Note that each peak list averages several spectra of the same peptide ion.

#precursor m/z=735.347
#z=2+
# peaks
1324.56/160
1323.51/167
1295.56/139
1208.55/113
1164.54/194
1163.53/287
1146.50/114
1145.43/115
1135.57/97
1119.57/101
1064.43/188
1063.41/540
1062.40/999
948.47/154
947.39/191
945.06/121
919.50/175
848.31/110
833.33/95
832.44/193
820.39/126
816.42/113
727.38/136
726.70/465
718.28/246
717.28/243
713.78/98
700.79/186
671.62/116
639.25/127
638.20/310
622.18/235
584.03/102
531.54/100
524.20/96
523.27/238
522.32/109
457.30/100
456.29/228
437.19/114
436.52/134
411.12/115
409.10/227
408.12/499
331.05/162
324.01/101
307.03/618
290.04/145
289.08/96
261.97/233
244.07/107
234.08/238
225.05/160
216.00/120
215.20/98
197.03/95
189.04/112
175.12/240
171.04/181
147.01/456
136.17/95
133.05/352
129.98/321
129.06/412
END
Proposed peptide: C(cam)TGYRPIVDTC(cam)K (99%)
Modified residues: carbamidomethylation on C1 and carbamidomethylation on C11; Calculated mass: 1468.6803 Da; Backbone bonds with an ion: 7 of 11; From protein: Indole-3-acetaldehyde oxidase (AO1, O23887); Protein positions: 170-181; Residues whose order the peaks leave open: C1-T2, G3-R5, P6-I7
Identified fragments:
| m/z | ion |
|---|---|
| 147.01 | y1 |
| 307.03 | y2 |
| 408.12 | y3 |
| 523.27 | y4 |
| 622.18 | y5 |
| 832.44 | y7 |
| 1208.55 | y10 |
| 261.97 | b2 |
| 638.20 | b5 |
| 848.31 | b7 |
| 947.39 | b8 |
| 1062.40 | b9 |
| 1163.53 | b10 |
| 1323.51 | b11 |
| 129.06 | y1-H2O |
| 289.08 | y2-H2O |
| 290.04 | y2-NH3 |
| 244.07 | b2-H2O |
| 1145.43 | b10-H2O |
| 133.05 | a1 |
| 234.08 | a2 |
| 717.28 | b6-H2O or y6-H2O |
| 718.28 | y6-NH3 or b6-NH3 |
| 726.70 | prec-H2O^2+ |
| 524.20 | y4 isotope |
| 639.25 | b5 isotope |
| 833.33 | y7 isotope |
| 1063.41 | b9 isotope |
| 1164.54 | b10 isotope |
| 1324.56 | b11 isotope |

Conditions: Sample source (organism): Zea mays. Fragmentation by HCD. Low-resolution MS/MS; allow 0.5 m/z on fragment masses.